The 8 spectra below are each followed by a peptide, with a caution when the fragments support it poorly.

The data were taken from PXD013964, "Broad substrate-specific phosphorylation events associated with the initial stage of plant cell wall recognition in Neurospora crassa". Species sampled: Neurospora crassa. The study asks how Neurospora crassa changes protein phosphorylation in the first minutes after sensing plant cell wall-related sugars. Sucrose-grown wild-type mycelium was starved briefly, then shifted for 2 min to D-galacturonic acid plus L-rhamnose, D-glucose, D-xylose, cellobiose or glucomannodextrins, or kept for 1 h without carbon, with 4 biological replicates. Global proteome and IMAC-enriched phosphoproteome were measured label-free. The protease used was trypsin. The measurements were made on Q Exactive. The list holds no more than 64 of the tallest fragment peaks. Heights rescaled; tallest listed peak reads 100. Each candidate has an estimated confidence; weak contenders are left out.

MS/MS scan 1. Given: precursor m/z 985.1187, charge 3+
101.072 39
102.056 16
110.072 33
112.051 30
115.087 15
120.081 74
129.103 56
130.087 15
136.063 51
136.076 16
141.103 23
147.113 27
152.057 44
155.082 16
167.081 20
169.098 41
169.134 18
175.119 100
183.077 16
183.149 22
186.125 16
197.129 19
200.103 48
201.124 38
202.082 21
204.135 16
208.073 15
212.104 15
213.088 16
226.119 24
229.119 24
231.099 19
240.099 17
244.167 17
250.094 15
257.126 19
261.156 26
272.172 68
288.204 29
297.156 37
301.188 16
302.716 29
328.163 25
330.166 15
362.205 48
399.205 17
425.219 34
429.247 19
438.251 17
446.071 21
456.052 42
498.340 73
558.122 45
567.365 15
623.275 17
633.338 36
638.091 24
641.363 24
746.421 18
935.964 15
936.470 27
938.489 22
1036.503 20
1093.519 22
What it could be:
- AQQANSSSFPAQQLAFQS(ph)QSTS(ph)PILR picked at isotope +1 (doubtful, 35%)
- AQQANSSSFPAQQLAFQSQS(ph)TS(ph)PILR picked at isotope +1 (doubtful, 5%)
Localization is not certain.
Assignments for the first candidate:
101.072 39 imm Q
102.056 16 ?
110.072 33 ?
112.051 30 ?
115.087 15 ?
120.081 74 imm F
129.103 56 ?
130.087 15 ?
136.063 51 ?
136.076 16 ?
141.103 23 ?
147.113 27 ?
152.057 44 ?
155.082 16 ?
167.081 20 ?
169.098 41 ?
169.134 18 ?
175.119 100 y1
183.077 16 b2-NH3
183.149 22 ?
186.125 16 ?
197.129 19 ?
200.103 48 b2
201.124 38 ?
202.082 21 ?
204.135 16 ?
208.073 15 ?
212.104 15 ?
213.088 16 ?
226.119 24 ?
229.119 24 ?
231.099 19 ?
240.099 17 ?
244.167 17 ?
250.094 15 ?
257.126 19 ?
261.156 26 ?
272.172 68 ?
288.204 29 y2
297.156 37 int PAQ
301.188 16 ?
302.716 29 ?
328.163 25 b3
330.166 15 ?
362.205 48 ?
399.205 17 ?
425.219 34 ?
429.247 19 ?
438.251 17 ?
446.071 21 ?
456.052 42 ?
498.340 73 y4
558.122 45 ?
567.365 15 y5-H3PO4
623.275 17 ?
633.338 36 ?
638.091 24 ?
641.363 24 ?
746.421 18 ?
935.964 15 ?
936.470 27 ?
938.489 22 ?
1036.503 20 ?
1093.519 22 ?

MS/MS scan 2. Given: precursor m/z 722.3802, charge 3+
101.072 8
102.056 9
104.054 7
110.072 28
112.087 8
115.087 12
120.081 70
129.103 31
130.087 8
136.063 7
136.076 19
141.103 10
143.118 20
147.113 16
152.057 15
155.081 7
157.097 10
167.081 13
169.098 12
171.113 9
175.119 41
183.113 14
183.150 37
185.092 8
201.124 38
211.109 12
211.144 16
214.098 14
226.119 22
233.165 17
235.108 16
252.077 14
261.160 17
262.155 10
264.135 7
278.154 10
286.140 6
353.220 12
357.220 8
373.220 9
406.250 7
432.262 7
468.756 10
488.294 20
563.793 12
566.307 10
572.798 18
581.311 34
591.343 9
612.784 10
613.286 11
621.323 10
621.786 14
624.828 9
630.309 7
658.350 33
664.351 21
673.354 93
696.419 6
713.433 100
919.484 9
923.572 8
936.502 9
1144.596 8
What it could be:
- PLSHRPSVS(ph)SNPIPALSVAR (doubtful, 35%)
- PLSHRPS(ph)VSSNPIPALSVAR (doubtful, 25%)
- PLSHRPSVSS(ph)NPIPALSVAR (doubtful, 20%)
- PLS(ph)HRPSVSSNPIPALSVAR (doubtful, 5%)
Localization is not certain.
Assignments for the first candidate:
101.072 8 ?
102.056 9 ?
104.054 7 ?
110.072 28 imm H
112.087 8 imm R-NH3
115.087 12 ?
120.081 70 ?
129.103 31 ?
130.087 8 ?
136.063 7 ?
136.076 19 ?
141.103 10 ?
143.118 20 ?
147.113 16 ?
152.057 15 ?
155.081 7 ?
157.097 10 ?
167.081 13 ?
169.098 12 ?
171.113 9 ?
175.119 41 y1
183.113 14 ?
183.150 37 a2
185.092 8 ?
201.124 38 ?
211.109 12 ?
211.144 16 b2
214.098 14 ?
226.119 22 ?
233.165 17 ?
235.108 16 ?
252.077 14 ?
261.160 17 ?
262.155 10 ?
264.135 7 ?
278.154 10 ?
286.140 6 ?
353.220 12 ?
357.220 8 y7^2+
373.220 9 ?
406.250 7 ?
432.262 7 y4
468.756 10 ?
488.294 20 ?
563.793 12 ?
566.307 10 ?
572.798 18 b11-H3PO4^2+
581.311 34 ?
591.343 9 b5
612.784 10 b11-H2O^2+
613.286 11 b11-H2O^2+ M+1
621.323 10 b12-H3PO4^2+
621.786 14 b11^2+
624.828 9 ?
630.309 7 ?
658.350 33 ?
664.351 21 ?
673.354 93 ?
696.419 6 ?
713.433 100 y7
919.484 9 ?
923.572 8 y9
936.502 9 ?
1144.596 8 b11-H3PO4

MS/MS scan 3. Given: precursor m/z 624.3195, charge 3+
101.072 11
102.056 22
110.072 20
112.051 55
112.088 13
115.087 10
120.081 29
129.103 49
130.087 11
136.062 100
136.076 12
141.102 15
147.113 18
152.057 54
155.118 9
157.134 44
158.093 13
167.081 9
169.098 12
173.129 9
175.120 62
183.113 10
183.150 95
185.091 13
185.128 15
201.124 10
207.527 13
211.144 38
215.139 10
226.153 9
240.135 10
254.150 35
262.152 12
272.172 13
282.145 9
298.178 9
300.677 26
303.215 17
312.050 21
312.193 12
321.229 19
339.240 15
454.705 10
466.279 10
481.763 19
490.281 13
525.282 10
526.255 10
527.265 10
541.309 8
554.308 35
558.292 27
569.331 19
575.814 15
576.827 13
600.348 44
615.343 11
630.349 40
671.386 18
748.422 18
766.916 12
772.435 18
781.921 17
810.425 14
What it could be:
- NHGATHFIVGRDHAGPGK (doubtful, 25%)
- TPS(ph)IYSARLIEVTSPR picked at isotope +1 (doubtful, 5%)
- T(ph)PSIYSARLIEVTSPR picked at isotope +1 (doubtful, 5%)
- TPSIYSARLIEVTS(ph)PR picked at isotope +1 (doubtful, 5%)
Assignments for the first candidate:
101.072 11 ?
102.056 22 ?
110.072 20 imm H
112.051 55 ?
112.088 13 imm R-NH3
115.087 10 ?
120.081 29 imm F
129.103 49 y1-H2O
130.087 11 y1-NH3
136.062 100 ?
136.076 12 ?
141.102 15 ?
147.113 18 y1
152.057 54 ?
155.118 9 ?
157.134 44 ?
158.093 13 ?
167.081 9 ?
169.098 12 ?
173.129 9 ?
175.120 62 ?
183.113 10 ?
183.150 95 ?
185.091 13 ?
185.128 15 ?
201.124 10 ?
207.527 13 ?
211.144 38 ?
215.139 10 ?
226.153 9 ?
240.135 10 ?
254.150 35 ?
262.152 12 ?
272.172 13 ?
282.145 9 ?
298.178 9 ?
300.677 26 ?
303.215 17 ?
312.050 21 ?
312.193 12 ?
321.229 19 ?
339.240 15 ?
454.705 10 ?
466.279 10 ?
481.763 19 ?
490.281 13 ?
525.282 10 ?
526.255 10 ?
527.265 10 ?
541.309 8 ?
554.308 35 ?
558.292 27 ?
569.331 19 ?
575.814 15 ?
576.827 13 ?
600.348 44 ?
615.343 11 ?
630.349 40 ?
671.386 18 ?
748.422 18 ?
766.916 12 ?
772.435 18 ?
781.921 17 y15^2+
810.425 14 y16^2+

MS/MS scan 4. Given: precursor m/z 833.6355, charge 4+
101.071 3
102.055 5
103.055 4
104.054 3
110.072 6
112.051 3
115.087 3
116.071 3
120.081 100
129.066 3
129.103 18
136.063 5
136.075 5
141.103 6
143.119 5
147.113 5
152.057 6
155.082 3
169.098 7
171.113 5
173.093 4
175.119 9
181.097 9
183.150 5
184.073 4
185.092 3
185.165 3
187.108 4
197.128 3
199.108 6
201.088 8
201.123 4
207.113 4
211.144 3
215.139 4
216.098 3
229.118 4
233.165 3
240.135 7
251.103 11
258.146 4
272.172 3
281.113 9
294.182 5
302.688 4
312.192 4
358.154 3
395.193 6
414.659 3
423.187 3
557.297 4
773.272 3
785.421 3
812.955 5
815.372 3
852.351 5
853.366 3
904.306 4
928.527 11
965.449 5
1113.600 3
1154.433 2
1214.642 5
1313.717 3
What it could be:
- RDDDSDS(ph)MTSSSVELPTIVTNAPEAASGLKR picked at isotope +2 (doubtful, 30%)
- RDDDS(ph)DSMTSSSVELPTIVTNAPEAASGLKR picked at isotope +2 (doubtful, 25%)
- RDDDSDSMTSS(ph)SVELPTIVTNAPEAASGLKR picked at isotope +2 (doubtful, 10%)
- RDDDSDSMTSSS(ph)VELPTIVTNAPEAASGLKR picked at isotope +2 (doubtful, 10%)
Localization is not certain.
Assignments for the first candidate:
101.071 3 ?
102.055 5 imm E
103.055 4 ?
104.054 3 imm M
110.072 6 ?
112.051 3 ?
115.087 3 ?
116.071 3 ?
120.081 100 ?
129.066 3 ?
129.103 18 ?
136.063 5 ?
136.075 5 ?
141.103 6 ?
143.119 5 ?
147.113 5 ?
152.057 6 ?
155.082 3 ?
169.098 7 ?
171.113 5 ?
173.093 4 ?
175.119 9 y1
181.097 9 ?
183.150 5 ?
184.073 4 ?
185.092 3 ?
185.165 3 ?
187.108 4 ?
197.128 3 ?
199.108 6 ?
201.088 8 ?
201.123 4 ?
207.113 4 ?
211.144 3 ?
215.139 4 ?
216.098 3 ?
229.118 4 ?
233.165 3 ?
240.135 7 ?
251.103 11 ?
258.146 4 ?
272.172 3 ?
281.113 9 ?
294.182 5 ?
302.688 4 ?
312.192 4 ?
358.154 3 ?
395.193 6 ?
414.659 3 ?
423.187 3 ?
557.297 4 ?
773.272 3 b7-H3PO4
785.421 3 ?
812.955 5 y16^2+
815.372 3 ?
852.351 5 ?
853.366 3 ?
904.306 4 b8-H3PO4
928.527 11 y9
965.449 5 ?
1113.600 3 y11
1154.433 2 ?
1214.642 5 y12
1313.717 3 y13

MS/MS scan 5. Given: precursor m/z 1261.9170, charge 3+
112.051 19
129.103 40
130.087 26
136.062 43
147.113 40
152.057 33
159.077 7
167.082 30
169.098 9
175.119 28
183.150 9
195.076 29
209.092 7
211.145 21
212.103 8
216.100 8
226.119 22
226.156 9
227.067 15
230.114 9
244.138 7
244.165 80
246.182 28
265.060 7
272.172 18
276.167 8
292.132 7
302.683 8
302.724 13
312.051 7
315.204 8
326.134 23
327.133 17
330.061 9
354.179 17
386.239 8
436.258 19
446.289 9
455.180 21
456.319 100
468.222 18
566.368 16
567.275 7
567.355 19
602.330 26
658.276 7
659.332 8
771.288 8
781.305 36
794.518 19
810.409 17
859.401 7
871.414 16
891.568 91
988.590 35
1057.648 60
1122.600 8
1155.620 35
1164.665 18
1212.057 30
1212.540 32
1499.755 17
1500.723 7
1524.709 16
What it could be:
- NGGDGSAETPQQNVNTGEGGVGTGGGEAQPS(ph)PPIQPLVK picked at isotope +2 (tentative, 50%)
Assignments:
112.051 19 ?
129.103 40 y1-H2O
130.087 26 y1-NH3
136.062 43 ?
147.113 40 y1
152.057 33 ?
159.077 7 ?
167.082 30 ?
169.098 9 ?
175.119 28 ?
183.150 9 ?
195.076 29 ?
209.092 7 ?
211.145 21 ?
212.103 8 ?
216.100 8 int GSA
226.119 22 ?
226.156 9 ?
227.067 15 ?
230.114 9 ?
244.138 7 ?
244.165 80 ?
246.182 28 y2
265.060 7 ?
272.172 18 ?
276.167 8 ?
292.132 7 ?
302.683 8 ?
302.724 13 ?
312.051 7 ?
315.204 8 ?
326.134 23 ?
327.133 17 ?
330.061 9 ?
354.179 17 int PQQ
386.239 8 ?
436.258 19 int PPIQ
446.289 9 y8^2+
455.180 21 ?
456.319 100 y4
468.222 18 int PQQN
566.368 16 ?
567.275 7 ?
567.355 19 y5-NH3
602.330 26 ?
658.276 7 ?
659.332 8 ?
771.288 8 b9-H2O
781.305 36 ?
794.518 19 y7
810.409 17 ?
859.401 7 ?
871.414 16 ?
891.568 91 y8
988.590 35 ?
1057.648 60 y10-H3PO4
1122.600 8 ?
1155.620 35 y10
1164.665 18 ?
1212.057 30 ?
1212.540 32 ?
1499.755 17 ?
1500.723 7 ?
1524.709 16 ?

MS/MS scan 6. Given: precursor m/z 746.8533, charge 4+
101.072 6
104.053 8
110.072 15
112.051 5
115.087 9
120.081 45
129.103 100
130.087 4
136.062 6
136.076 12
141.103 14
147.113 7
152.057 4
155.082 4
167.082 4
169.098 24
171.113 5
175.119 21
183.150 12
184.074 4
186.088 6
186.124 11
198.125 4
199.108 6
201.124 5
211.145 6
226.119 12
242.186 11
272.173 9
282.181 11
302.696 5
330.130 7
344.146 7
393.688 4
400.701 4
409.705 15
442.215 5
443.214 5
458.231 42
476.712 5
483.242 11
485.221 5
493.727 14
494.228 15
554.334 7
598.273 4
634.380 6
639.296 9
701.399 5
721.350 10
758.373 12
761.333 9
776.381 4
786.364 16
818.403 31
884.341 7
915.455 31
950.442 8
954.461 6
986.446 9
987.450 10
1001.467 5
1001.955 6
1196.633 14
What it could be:
- GRGGAS(ph)GGGFPAMGQFSGKPALPPGTTSAER picked at isotope +1 (fairly confident, 90%)
Assignments:
101.072 6 imm Q
104.053 8 imm M
110.072 15 ?
112.051 5 ?
115.087 9 ?
120.081 45 imm F
129.103 100 ?
130.087 4 ?
136.062 6 ?
136.076 12 ?
141.103 14 ?
147.113 7 ?
152.057 4 ?
155.082 4 ?
167.082 4 ?
169.098 24 ?
171.113 5 ?
175.119 21 y1
183.150 12 ?
184.074 4 ?
186.088 6 int GGA
186.124 11 ?
198.125 4 ?
199.108 6 ?
201.124 5 ?
211.145 6 ?
226.119 12 ?
242.186 11 ?
272.173 9 ?
282.181 11 int PAL
302.696 5 ?
330.130 7 ?
344.146 7 ?
393.688 4 b10-H3PO4^2+
400.701 4 y8-H2O^2+
409.705 15 y8^2+
442.215 5 b11-H3PO4^2+
443.214 5 ?
458.231 42 y9^2+
476.712 5 ?
483.242 11 ?
485.221 5 int PAMGQ
493.727 14 ?
494.228 15 ?
554.334 7 ?
598.273 4 ?
634.380 6 ?
639.296 9 b9-H3PO4
701.399 5 ?
721.350 10 y7
758.373 12 ?
761.333 9 ?
776.381 4 ?
786.364 16 b10-H3PO4
818.403 31 y8
884.341 7 b10
915.455 31 y9
950.442 8 ?
954.461 6 b12-H3PO4
986.446 9 ?
987.450 10 ?
1001.467 5 ?
1001.955 6 ?
1196.633 14 y12

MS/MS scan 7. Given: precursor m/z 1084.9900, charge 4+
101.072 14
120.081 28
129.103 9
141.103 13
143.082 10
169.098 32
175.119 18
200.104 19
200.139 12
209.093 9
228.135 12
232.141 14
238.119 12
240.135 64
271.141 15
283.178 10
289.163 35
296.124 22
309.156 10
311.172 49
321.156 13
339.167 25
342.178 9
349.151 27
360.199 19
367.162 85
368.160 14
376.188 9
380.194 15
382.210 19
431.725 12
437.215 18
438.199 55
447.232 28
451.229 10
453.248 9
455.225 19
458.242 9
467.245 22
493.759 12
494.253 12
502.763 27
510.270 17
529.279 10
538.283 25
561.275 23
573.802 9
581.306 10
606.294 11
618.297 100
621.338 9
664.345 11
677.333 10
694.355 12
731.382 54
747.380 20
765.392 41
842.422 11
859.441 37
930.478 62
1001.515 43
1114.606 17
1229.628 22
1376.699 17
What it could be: unassigned

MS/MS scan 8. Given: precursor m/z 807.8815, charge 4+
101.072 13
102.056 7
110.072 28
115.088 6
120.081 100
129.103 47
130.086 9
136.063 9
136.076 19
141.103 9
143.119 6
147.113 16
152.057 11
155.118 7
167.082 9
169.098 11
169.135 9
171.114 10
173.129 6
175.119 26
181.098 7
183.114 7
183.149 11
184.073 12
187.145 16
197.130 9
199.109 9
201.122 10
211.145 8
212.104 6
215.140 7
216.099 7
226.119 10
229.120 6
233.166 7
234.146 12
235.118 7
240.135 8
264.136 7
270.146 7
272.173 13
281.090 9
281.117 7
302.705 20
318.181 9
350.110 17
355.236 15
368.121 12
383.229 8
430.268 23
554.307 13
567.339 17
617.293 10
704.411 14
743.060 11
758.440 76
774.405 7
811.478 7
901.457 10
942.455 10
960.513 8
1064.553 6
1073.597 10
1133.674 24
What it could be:
- TPLGLGFHPTT(ph)PMGAAMSMSPPQGLDGPQPR picked at isotope +2 (doubtful, 25%)
- TPLGLGFHPTTPMGAAMSMS(ph)PPQGLDGPQPR picked at isotope +2 (doubtful, 15%)
- TPLGLGFHPT(ph)TPMGAAMSMSPPQGLDGPQPR picked at isotope +2 (doubtful, 5%)
- T(ph)PLGLGFHPTTPMGAAMSMSPPQGLDGPQPR picked at isotope +2 (doubtful, 5%)
Localization is not certain.
Assignments for the first candidate:
101.072 13 imm Q
102.056 7 ?
110.072 28 imm H
115.088 6 ?
120.081 100 imm F
129.103 47 ?
130.086 9 ?
136.063 9 ?
136.076 19 ?
141.103 9 ?
143.119 6 ?
147.113 16 ?
152.057 11 ?
155.118 7 ?
167.082 9 ?
169.098 11 ?
169.135 9 ?
171.114 10 a2
173.129 6 ?
175.119 26 y1
181.098 7 b2-H2O
183.114 7 ?
183.149 11 ?
184.073 12 ?
187.145 16 ?
197.130 9 ?
199.109 9 b2
201.122 10 ?
211.145 8 ?
212.104 6 ?
215.140 7 ?
216.099 7 ?
226.119 10 ?
229.120 6 ?
233.166 7 ?
234.146 12 ?
235.118 7 ?
240.135 8 ?
264.136 7 ?
270.146 7 ?
272.173 13 y2
281.090 9 ?
281.117 7 ?
302.705 20 ?
318.181 9 int LGF
350.110 17 ?
355.236 15 ?
368.121 12 ?
383.229 8 ?
430.268 23 ?
554.307 13 y5
567.339 17 ?
617.293 10 ?
704.411 14 ?
743.060 11 ?
758.440 76 ?
774.405 7 ?
811.478 7 ?
901.457 10 ?
942.455 10 ?
960.513 8 ?
1064.553 6 y10
1073.597 10 ?
1133.674 24 ?